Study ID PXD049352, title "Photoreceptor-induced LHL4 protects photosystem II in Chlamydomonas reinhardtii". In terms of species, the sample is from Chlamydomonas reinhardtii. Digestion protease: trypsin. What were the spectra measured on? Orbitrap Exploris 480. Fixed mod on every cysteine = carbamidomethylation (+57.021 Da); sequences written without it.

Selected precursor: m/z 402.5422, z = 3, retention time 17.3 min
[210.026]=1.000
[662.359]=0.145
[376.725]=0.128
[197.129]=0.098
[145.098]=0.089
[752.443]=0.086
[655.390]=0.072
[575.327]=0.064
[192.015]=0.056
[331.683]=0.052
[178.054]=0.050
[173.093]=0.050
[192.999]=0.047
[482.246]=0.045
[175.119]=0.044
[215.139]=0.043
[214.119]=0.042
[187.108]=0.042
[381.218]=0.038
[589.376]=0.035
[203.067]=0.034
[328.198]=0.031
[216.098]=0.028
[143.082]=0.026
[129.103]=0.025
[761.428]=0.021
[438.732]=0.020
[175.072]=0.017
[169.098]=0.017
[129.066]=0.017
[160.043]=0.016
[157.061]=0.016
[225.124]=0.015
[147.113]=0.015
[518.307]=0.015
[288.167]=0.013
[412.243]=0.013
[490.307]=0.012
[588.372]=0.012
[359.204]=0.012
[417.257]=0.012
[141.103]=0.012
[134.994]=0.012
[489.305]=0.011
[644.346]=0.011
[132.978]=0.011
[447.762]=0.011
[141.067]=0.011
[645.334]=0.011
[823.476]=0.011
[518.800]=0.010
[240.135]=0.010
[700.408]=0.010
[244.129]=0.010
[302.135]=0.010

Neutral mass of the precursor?
By the relation M = (m/z − 1.00728) × 3, M is 1204.605 Da.

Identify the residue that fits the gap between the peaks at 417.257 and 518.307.
A gap of 101.050 fits threonine (T), residue mass 101.048.

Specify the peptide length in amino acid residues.
It has 11 residues.

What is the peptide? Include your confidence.
1. ELSDVSGTNKR (99%)

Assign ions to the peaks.
y1: 175.119
a2: 215.139
b2-H2O: 225.124
y5++: 288.167
y6++: 331.683
y7++: 381.218
y3: 417.257
y8++: 438.732
y9++: 482.246
y4: 518.307
y5: 575.327
y6-H2O: 644.346
y6-NH3: 645.334
y6: 662.359
y7: 761.428